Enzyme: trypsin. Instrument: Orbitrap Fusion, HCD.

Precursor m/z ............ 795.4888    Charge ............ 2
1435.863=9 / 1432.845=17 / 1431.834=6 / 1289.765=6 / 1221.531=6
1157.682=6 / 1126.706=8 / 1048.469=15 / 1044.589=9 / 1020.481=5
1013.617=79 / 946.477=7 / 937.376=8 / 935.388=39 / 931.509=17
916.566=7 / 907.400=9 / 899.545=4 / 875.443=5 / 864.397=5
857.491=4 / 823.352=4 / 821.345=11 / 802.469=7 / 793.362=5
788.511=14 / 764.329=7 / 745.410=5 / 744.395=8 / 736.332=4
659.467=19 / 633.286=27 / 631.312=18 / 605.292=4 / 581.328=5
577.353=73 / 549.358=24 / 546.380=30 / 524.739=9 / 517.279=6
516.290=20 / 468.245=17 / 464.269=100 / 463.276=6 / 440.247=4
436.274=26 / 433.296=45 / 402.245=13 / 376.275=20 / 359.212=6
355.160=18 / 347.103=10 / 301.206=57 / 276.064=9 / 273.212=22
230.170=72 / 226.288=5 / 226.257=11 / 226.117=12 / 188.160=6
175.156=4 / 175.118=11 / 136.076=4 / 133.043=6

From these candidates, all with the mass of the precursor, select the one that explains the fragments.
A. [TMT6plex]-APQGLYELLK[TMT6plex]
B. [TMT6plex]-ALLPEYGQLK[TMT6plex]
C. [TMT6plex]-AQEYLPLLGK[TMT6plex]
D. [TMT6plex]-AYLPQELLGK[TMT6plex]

Best fit: D
Matched b and y ions by option: 3 for A, 3 for B, 9 for C and 16 for D.

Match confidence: near certain, 99%
Fragment ions: 464.27 (b2), 1013.62 (y7), 577.35 (b3), 230.17 (cleaved tag), 301.21 (b1), 433.30 (y2), 546.38 (y3), 436.27 (a2), 549.36 (a3), 273.21 (a1), 376.28 (y1), 659.47 (y4), 355.16 (int(PQE)), 931.51 (b6), 468.25 (int(LPQE)), 788.51 (y5), 226.12 (int(PQ)), 1044.59 (b7), 1126.71 (y8), 802.47 (b5), 916.57 (y6), 1289.77 (y9), 1157.68 (b8), 581.33 (int(PQELL)), 899.55 (y6-NH3), 136.08 (immonium Y)